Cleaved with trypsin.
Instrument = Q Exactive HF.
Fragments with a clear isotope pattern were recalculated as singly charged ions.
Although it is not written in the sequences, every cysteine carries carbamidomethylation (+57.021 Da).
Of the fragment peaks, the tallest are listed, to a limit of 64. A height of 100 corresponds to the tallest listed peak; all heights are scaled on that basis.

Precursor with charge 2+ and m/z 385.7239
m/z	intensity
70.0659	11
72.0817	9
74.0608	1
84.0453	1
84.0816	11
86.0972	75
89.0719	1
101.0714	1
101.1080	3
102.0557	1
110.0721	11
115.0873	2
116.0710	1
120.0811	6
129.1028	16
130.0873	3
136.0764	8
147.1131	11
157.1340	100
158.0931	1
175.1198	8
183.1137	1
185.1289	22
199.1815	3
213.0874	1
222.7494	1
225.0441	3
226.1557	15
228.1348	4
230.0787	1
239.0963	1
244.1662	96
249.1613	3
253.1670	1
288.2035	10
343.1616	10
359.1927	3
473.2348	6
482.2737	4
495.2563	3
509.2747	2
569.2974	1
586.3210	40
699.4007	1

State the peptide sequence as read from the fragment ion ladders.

For the precursor at m/z 385.7239 in charge state 2+, the neutral mass is 769.433 Da.

Starting from water plus a proton (19.018), the y series reads from the C-terminus:
y1 147.1131: +128.0953 = K
y2 244.1662: +97.0531 = P
y3 359.1927: +115.0265 = D
y4 473.2348: +114.0421 = N
y5 586.3210: +113.0862 = L/I
y6 699.4007: +113.0797 = L/I
Subtract the last y ion from the whole peptide (MH+): 71.04 = A

So the match is AILNDPK, and its mass works out to 769.433 Da. The ladders do not distinguish L from I.

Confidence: confident
Fragment ions:
a2+	157.1340
y2+	244.1662
imm(L/I)	86.0972
y5+	586.3210
b2+	185.1289
y1-H2O+	129.1028
y2-H2O+	226.1557
y1+	147.1131
imm(K-NH3)	84.0816
imm(P)	70.0659
internal LND	343.1616
y4+	473.2348
internal LN	228.1348
y1-NH3+	130.0873
y3+	359.1927
imm(K)	101.1080
b5-H2O+	509.2747
internal DP	213.0874
y5-NH3+	569.2974
internal ND	230.0787
y6+	699.4007